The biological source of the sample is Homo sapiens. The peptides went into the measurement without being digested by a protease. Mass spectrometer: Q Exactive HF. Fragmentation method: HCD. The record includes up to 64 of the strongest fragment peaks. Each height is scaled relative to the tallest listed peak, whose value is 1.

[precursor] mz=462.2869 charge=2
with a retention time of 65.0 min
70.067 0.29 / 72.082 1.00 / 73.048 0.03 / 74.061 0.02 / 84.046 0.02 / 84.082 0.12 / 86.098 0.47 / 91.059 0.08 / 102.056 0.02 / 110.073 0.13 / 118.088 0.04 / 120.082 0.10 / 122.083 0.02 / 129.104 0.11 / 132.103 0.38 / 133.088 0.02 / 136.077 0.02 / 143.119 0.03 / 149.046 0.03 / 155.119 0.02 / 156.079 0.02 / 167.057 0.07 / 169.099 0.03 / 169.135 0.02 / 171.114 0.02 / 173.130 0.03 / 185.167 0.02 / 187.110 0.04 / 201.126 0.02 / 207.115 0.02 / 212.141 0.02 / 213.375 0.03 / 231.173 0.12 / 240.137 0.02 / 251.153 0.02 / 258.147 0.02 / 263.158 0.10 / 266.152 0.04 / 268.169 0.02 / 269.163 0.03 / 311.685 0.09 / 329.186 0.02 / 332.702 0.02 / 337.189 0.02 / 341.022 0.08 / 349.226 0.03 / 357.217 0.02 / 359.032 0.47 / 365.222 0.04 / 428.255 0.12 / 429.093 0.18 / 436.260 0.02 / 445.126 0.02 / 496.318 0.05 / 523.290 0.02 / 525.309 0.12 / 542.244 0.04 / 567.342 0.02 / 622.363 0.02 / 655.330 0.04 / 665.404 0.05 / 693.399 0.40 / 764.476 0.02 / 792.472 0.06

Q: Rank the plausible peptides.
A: KEVAPPAVL
Confidence in the match: secure

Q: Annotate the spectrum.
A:
m/z 70.067: P immonium
m/z 72.082: V immonium
m/z 84.046: E-H2O immonium
m/z 84.082: K-NH3 immonium
m/z 86.098: L/I immonium
m/z 102.056: E immonium
m/z 132.103: y1
m/z 143.119: int VA-CO
m/z 169.099: int AP
m/z 171.114: int VA
m/z 231.173: y2
m/z 240.137: b2-H2O
m/z 258.147: b2
m/z 263.158: b5(2+)
m/z 266.152: int APP
m/z 268.169: int VAP
m/z 311.685: b6(2+)
m/z 337.189: int APPA
m/z 357.217: b3
m/z 365.222: int VAPP
m/z 428.255: b4
m/z 496.318: y5
m/z 525.309: b5
m/z 622.363: b6
m/z 665.404: a7
m/z 693.399: b7
m/z 764.476: a8
m/z 792.472: b8